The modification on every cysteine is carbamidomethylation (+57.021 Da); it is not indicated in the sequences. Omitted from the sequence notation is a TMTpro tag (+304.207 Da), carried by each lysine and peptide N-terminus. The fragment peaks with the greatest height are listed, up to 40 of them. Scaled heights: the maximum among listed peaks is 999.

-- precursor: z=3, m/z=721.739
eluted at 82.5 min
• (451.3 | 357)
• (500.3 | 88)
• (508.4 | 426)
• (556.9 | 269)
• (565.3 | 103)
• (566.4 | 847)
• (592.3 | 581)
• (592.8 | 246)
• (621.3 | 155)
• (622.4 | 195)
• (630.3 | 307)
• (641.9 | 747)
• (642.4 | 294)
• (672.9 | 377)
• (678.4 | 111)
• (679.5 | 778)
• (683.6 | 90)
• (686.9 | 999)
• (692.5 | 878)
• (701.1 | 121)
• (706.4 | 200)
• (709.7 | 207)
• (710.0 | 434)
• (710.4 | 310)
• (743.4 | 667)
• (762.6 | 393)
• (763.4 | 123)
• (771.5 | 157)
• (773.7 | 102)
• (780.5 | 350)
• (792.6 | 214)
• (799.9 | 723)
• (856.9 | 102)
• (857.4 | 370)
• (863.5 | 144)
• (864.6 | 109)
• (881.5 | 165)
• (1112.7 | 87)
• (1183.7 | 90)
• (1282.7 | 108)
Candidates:
* GPDAAPWLAVTGTNGK: 90%
PTMs: only the fixed ones
Theoretical neutral mass: 2162.1981 Da
Explained intensity: 44%
Bond coverage: 8 of 15
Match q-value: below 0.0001
From protein: UDP-N-acetylmuramoylalanine--D-glutamate ligase (murD, A0A291Q6L4)
Residues: 115-130
Taxon: Streptomyces formicae
Observed mass: 2162.195 Da
Order not fixed by the main ion series: G1-W7, G12-T13
Explained peaks: 451.3 -> y1; 500.3 -> b7 2+; 508.4 -> y2; 556.9 -> b8 2+; 592.3 -> b9 2+; 622.4 -> y3; 641.9 -> b10 2+; 683.6 -> b11-H2O 2+; 692.5 -> b11 2+; 706.4 -> y4-NH3; 762.6 -> b13-H2O 2+; 771.5 -> b13 2+; 780.5 -> y5; 857.4 -> b15 2+; 863.5 -> y6-H2O; 881.5 -> y6; 1112.7 -> b8; 1183.7 -> b9; 1282.7 -> b10

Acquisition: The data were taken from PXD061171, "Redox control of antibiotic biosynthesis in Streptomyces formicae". Organism(s): Streptomyces formicae. Experimental condition: material: whole-cell biomass; medium: SFM agar; time: 5 days growth. The proteins were cleaved with trypsin. Mass spectrometer: Orbitrap Eclipse. Fragmentation method: CID. Fragments were measured at unit resolution, so match them within 0.5 m/z.